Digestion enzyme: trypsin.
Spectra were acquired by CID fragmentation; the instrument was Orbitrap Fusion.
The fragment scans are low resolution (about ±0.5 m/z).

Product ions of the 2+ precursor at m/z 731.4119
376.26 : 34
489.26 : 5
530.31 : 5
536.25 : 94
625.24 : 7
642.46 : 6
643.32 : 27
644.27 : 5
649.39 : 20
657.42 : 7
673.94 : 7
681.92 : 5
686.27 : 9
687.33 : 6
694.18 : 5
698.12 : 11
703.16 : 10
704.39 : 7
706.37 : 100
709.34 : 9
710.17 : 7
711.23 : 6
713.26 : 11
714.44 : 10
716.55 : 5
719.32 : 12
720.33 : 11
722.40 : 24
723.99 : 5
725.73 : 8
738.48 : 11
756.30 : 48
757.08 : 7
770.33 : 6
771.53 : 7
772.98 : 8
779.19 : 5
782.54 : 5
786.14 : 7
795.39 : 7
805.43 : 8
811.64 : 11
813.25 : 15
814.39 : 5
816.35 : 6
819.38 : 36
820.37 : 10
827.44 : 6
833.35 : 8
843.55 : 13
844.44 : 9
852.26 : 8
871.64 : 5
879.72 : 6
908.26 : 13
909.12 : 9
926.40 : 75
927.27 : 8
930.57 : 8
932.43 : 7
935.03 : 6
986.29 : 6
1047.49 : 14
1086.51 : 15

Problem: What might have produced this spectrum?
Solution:
1. DSLVDIIGIC(cam)K(tmt) (0.99)

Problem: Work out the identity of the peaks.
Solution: 706.37 is y4, 536.25 is y2, 926.40 is b9, 756.30 is b7, 819.38 is y5, 376.26 is y1, 643.32 is b6, 722.40 is parent-H2O++, 649.39 is y3, 813.25 is b8, 1086.51 is b10, 1047.49 is y7, 820.37 is y5 13C, 927.27 is b9 13C, 625.24 is b6-H2O, 795.39 is b8-H2O, 932.43 is y6, 673.94 is y10++, 644.27 is b6 13C, 814.39 is b8 13C, 530.31 is b5